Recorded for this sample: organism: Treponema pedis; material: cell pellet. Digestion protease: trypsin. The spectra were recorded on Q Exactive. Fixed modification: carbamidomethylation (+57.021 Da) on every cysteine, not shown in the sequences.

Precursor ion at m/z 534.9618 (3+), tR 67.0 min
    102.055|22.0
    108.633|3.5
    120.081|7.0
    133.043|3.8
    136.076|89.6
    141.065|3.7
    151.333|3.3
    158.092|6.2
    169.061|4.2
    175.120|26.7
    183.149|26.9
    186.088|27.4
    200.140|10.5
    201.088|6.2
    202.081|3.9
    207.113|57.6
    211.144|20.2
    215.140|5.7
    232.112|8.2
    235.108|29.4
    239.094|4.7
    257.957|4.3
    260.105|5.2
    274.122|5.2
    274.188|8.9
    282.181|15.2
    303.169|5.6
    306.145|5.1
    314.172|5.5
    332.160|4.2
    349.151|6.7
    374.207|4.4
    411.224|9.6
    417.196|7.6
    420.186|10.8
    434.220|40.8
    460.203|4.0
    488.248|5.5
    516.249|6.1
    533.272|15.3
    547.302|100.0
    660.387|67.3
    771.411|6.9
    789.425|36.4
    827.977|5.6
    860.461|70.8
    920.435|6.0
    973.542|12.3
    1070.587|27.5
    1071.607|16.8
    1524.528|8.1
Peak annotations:
- y1, 175.120
- y2, 274.188
- y3, 434.220
- y4, 547.302
- y5, 660.387
- y6, 789.425
- y7, 860.461
- y8, 973.542
- y9, 1070.587
- b2, 235.108
- b3, 306.145
- b4, 420.186
- b5, 533.272
- y1-NH3, 158.092
- y3-NH3, 417.196
- y6-H2O, 771.411
- b5-NH3, 516.249
- a2, 207.113
- internal-IP-CO, 183.149
- internal-AN, 186.088
- internal-AE, 201.088
- internal-IP, 211.144
- internal-CV-CO, 232.112
- internal-CV, 260.105
- internal-LC, 274.122
- internal-PLA, 282.181
- internal-LAE, 314.172
- internal-YAN, 349.151
- internal-PLAE, 411.224
- imm. E, 102.055
- imm. C(cam), 133.043
- imm. Y, 136.076
Putative peptide: AYANIPLAEILCVR
Reliability: secure
Formula: C72H119N19O20S
Theoretical neutral mass: 1601.8599 Da
Error: +2.3 ppm
Share of listed intensity explained: 88%
Bond coverage: 12 of 13
Protein match: Uncharacterized protein (TPE_2325, S6A917)
Residues whose order the peaks leave open: A1-Y2